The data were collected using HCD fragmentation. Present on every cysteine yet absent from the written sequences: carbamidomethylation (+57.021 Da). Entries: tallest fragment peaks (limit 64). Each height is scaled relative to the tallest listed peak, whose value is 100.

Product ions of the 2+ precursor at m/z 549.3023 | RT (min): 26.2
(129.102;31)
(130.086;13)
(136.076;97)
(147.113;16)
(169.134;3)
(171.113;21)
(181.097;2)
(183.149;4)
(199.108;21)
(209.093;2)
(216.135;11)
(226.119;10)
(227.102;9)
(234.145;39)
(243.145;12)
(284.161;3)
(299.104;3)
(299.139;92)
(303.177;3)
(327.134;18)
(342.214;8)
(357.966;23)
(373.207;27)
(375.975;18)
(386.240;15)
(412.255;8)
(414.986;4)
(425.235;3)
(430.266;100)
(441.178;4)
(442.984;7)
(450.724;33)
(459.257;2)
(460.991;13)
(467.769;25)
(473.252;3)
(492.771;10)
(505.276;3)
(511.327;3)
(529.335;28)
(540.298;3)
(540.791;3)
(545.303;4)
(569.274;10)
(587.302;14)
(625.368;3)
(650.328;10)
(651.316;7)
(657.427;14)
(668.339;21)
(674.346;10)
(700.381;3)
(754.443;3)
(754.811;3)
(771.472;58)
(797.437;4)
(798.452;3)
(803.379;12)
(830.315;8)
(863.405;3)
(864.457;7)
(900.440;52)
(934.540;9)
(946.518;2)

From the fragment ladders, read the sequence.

From precursor m/z 549.3023 and charge 2+, the neutral mass comes to 1096.590 Da.

y series | from C-terminus | start H2O + H+ (19.018):
y1 147.113: +128.095 = K
y2 234.145: +87.032 = S
y4 430.266: +196.121 = a gap that may be P + V (this step gives no order)
y5 529.335: +99.069 = V
y6 657.427: +128.092 = K
y7 771.472: +114.045 = N
y8 934.540: +163.068 = Y
Subtracting the last y ion from MH+: 163.06 = Y

b series, N-terminal end first, starting from the mass of a proton (1.007):
b2 327.134: +326.127 = possibly Y + Y
b3 441.178: +114.044 = N
b4 569.274: +128.096 = K
b5 668.339: +99.065 = V
b7 864.457: +196.118 = a gap that may be P + V (this step gives no order)
From the final b ion to the full peptide (MH+, water subtracted): 215.13 = a gap that may be K + S (this step gives no order)

From these steps alone: YYNKV<196.118>SK.

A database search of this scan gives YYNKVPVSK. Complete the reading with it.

- PV: calculated 196.121, observed 196.118
The whole peptide comes to 1096.592 Da, against 1096.590 measured.

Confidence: high
Peak labels:
  129.10 y1-H2O
  130.09 y1-NH3
  136.08 immonium Y
  147.11 y1
  216.14 y2-H2O
  234.15 y2
  243.15 internal NK
  284.16 internal PVS
  299.14 a2
  327.13 b2
  342.21 internal NKV
  386.24 y7++
  412.26 y4-H2O
  430.27 y4
  441.18 b3
  459.26 y8-NH3++
  467.77 y8++
  505.28 internal YNKV
  511.33 y5-H2O
  529.34 y5
  540.30 precursor-H2O++
  540.79 precursor-NH3++
  569.27 b4
  650.33 b5-H2O
  651.32 b5-NH3
  657.43 y6
  668.34 b5
  754.44 y7-NH3
  771.47 y7
  864.46 b7
  934.54 y8